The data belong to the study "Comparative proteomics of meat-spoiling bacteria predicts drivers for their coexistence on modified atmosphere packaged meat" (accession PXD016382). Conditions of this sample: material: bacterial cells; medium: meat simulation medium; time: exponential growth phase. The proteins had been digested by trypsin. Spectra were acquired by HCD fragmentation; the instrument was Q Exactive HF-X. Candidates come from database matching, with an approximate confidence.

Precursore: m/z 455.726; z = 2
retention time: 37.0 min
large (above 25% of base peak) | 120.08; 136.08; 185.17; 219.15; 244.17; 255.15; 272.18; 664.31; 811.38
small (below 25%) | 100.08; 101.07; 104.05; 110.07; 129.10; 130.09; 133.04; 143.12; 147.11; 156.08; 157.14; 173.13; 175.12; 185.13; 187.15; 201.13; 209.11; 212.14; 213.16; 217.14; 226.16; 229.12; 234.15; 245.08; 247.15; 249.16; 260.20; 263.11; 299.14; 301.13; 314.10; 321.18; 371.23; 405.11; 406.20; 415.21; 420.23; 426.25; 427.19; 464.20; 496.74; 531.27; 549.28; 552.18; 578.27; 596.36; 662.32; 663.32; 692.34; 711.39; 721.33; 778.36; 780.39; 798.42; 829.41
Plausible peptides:
1. VFDEC(+57.02)LK (confidence 0.99)
Chemical formula: C40H63N9O13S
Share of listed intensity explained: 43%
Bond coverage: 6 of 6
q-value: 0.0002
Neutral mass: 909.437 Da
Order not fixed by the main ion series: none
Peak identities: {"120.08": "imm F", "129.10": "y1-H2O", "130.09": "y1-NH3", "133.04": "imm C(cam)", "147.11": "y1", "219.15": "a2", "247.15": "b2", "260.20": "y2", "405.11": "int DEC(+57.02)", "406.20": "y6++", "420.23": "y3", "531.27": "y4-H2O", "549.28": "y4", "552.18": "int FDEC(+57.02)", "664.31": "y5", "811.38": "y6"}